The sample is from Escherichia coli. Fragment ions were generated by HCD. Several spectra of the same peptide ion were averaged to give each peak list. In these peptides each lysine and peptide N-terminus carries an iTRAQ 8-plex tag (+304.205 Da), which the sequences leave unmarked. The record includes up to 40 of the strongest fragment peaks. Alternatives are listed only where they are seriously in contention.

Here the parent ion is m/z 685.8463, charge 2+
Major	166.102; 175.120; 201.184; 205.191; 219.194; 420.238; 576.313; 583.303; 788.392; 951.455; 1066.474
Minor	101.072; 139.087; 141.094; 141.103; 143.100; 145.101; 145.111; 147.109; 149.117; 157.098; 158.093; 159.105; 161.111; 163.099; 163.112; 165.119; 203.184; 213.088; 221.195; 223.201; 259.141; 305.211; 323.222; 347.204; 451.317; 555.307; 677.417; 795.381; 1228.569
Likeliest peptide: DYPDTQATR
Match probability: 99%
Modifications: only the fixed ones
Calculated monoisotopic mass: 1369.6781 Da
Explained intensity: 47%
Order taken from the database: P3-D4, T5-Q6, A7-T8
Peak assignments: 420.238 = b1 | 576.313 = y5 | 951.455 = y8 | 175.120 = y1 | 788.392 = y7 | 583.303 = b2 | 158.093 = y1-NH3 | 795.381 = b4 | 555.307 = a2 | 305.211 = cleaved tag | 213.088 = int. PD | 259.141 = y2-NH3 | 101.072 = immonium Q | 347.204 = y3